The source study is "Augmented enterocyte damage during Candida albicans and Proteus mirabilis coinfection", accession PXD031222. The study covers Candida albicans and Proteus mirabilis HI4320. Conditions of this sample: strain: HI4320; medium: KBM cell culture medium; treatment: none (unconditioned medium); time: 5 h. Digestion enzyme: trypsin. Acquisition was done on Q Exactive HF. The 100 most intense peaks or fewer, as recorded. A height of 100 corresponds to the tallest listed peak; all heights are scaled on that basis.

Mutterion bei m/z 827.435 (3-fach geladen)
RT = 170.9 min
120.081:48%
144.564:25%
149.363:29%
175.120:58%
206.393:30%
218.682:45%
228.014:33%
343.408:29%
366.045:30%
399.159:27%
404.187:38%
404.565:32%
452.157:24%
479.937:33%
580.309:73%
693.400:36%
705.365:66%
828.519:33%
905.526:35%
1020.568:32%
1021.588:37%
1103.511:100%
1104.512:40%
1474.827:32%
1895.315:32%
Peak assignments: 175.120 = y1 +R, 705.365 = y6, 1103.511 = y10, 580.309 = b5, 693.400 = b6 +I, 905.526 = b8 +VL, 1020.568 = b9 +D, 1474.827 = b13, 1104.512 = y10 iso1
Call: ESIHLIVLDLMLPGEDGLSIC(cam)R - probable
Modified residues: carbamidomethylation on C21; Chemical formula: C108H182N28O34S2; Share of listed intensity explained: 47%; Backbone bonds with an ion: 8 of 21; From protein: DNA-binding dual transcriptional regulator OmpR (ompR, B4EZJ3); Location: 47-68; Organism: Proteus mirabilis; Order not fixed by the main ion series: E1-L5, V7-L8, L10-L12, G14-D16, G17-C21